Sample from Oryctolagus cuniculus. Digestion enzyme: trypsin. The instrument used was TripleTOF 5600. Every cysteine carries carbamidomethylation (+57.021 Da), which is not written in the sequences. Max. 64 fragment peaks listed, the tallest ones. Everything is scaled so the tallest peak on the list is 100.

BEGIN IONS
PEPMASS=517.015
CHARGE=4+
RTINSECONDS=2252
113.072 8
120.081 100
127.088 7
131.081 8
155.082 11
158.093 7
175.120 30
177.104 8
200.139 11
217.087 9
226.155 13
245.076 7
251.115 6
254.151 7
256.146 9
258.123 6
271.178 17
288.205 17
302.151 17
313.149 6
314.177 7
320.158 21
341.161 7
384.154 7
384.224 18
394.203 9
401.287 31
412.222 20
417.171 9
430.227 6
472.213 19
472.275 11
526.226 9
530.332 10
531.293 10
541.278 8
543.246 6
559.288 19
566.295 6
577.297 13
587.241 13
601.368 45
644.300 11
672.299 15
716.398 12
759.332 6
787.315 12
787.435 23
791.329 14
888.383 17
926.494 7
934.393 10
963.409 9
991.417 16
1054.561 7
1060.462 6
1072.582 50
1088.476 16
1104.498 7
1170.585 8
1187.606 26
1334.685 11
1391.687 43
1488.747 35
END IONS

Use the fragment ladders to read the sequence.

Since the precursor at m/z 517.015 has charge 4+, its neutral mass is 2064.031 Da.

The y-ion series, read from the C-terminus, with a start of 19.018 (water plus a proton):
y1 175.120: +156.102 = R
y2 288.205: +113.085 = L/I
y3 401.287: +113.082 = L/I
y4 530.332: +129.045 = E
y5 601.368: +71.036 = A
y6 716.398: +115.030 = D
y7 787.435: +71.037 = A
y9 1072.582: +285.147 = maybe E + R, or V + W; order not shown
y10 1187.606: +115.024 = D
y11 1334.685: +147.079 = F
y12 1391.687: +57.002 = G
y13 1488.747: +97.060 = P
Whole peptide (MH+) minus the last y ion: 576.29 = unidentified residues

Start at 1.007 (a proton) and follow the b series from the N-terminus:
b? 430.227: +429.220 = unidentified residues
b? 577.297: +147.070 = F

Together the steps give <429.220>FPGFD<285.147>ADAELLR, with each open stretch written as its mass. L is written for L/I.

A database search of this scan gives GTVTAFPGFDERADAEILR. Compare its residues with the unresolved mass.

The gap of 429.220 is GTVTA, calculated 429.222.
The gap of 285.147 is ER, calculated 285.144.
Its calculated mass is 2064.028 Da, and the precursor gives 2064.031.

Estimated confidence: 0.99
Fragment annotation:
175.120: y(1)
288.205: y(2)
401.287: y(3)
530.332: y(4)
601.368: y(5)
716.398: y(6)
787.435: y(7)
472.275: y(8)++
1072.582: y(9)
1187.606: y(10)
1334.685: y(11)
1391.687: y(12)
1488.747: y(13)
430.227: b(5)
577.297: b(6)
158.093: y(1)-NH3
271.178: y(2)-NH3
1054.561: y(9)-H2O
1170.585: y(10)-NH3
412.222: b(5)-H2O
559.288: b(6)-H2O
1104.498: b(11)-H2O
131.081: a(2)
127.088: internal PG-CO
155.082: internal PG
245.076: internal DE
302.151: internal FPG
120.081: imm(F)